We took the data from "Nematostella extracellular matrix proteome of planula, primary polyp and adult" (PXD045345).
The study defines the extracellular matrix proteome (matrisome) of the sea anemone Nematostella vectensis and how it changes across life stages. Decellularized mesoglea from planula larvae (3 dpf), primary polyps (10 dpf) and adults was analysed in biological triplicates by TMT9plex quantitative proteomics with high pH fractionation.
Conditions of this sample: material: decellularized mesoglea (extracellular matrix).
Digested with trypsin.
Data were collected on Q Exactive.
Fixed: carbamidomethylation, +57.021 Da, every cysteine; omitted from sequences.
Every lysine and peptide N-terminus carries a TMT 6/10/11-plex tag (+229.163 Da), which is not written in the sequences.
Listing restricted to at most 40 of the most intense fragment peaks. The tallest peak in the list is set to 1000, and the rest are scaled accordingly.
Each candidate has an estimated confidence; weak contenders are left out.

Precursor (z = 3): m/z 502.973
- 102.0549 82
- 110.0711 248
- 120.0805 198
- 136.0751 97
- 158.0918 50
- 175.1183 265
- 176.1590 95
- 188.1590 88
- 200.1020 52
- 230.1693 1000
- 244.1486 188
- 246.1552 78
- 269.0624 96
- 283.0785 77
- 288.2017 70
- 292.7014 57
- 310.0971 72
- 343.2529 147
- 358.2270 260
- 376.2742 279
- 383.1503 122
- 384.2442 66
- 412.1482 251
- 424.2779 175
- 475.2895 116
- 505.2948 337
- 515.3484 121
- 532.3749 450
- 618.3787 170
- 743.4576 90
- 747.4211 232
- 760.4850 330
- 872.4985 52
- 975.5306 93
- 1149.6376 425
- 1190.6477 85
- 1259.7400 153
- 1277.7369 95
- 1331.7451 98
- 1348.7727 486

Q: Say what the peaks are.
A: 102.0549 (immonium E), 120.0805 (immonium F), 230.1693 (tag ion), 358.2270 (b1), 376.2742 (y1), 505.2948 (b2), 515.3484 (y2-NH3), 532.3749 (y2), 618.3787 (b3), 743.4576 (y4-NH3), 747.4211 (b4), 760.4850 (y4), 872.4985 (y5-NH3), 975.5306 (b6)

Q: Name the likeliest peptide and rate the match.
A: QFIELDRK
Match confidence: very high
Other possibilities: n/a

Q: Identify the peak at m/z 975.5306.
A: For m/z 975.5306, the assignment is b6: the first 6 residues (QFIELD), charge 1+.